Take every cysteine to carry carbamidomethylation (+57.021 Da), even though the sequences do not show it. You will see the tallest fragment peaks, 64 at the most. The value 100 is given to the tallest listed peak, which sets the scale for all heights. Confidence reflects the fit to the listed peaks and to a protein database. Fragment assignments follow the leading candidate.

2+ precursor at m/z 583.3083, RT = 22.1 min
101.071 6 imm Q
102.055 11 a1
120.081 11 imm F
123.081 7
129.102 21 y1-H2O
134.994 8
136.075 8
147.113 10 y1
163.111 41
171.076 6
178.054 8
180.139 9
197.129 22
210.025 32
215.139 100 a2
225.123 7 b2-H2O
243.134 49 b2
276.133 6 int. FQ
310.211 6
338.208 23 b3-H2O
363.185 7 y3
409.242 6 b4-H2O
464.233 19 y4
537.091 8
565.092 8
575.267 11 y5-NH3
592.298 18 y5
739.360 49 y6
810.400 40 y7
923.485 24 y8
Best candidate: ELLAFQTSEK (very high, 99%)
Formula: C52H84N12O18
Matched intensity: 72%
Precursor neutral mass: 1164.602 Da
Order taken from the database: E1-L2, S8-E9

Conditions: The sample was obtained from Homo sapiens. Experimental condition: strain: HEK293T; material: cell lysate; genotype: transient expression of GFP-TLNRD1; treatment: GFP-TLNRD1 bait; medium: DMEM with 10% fetal bovine serum; extract: GFP-Trap pulldown. Protease: trypsin. Instrument: Orbitrap Fusion Lumos, HCD.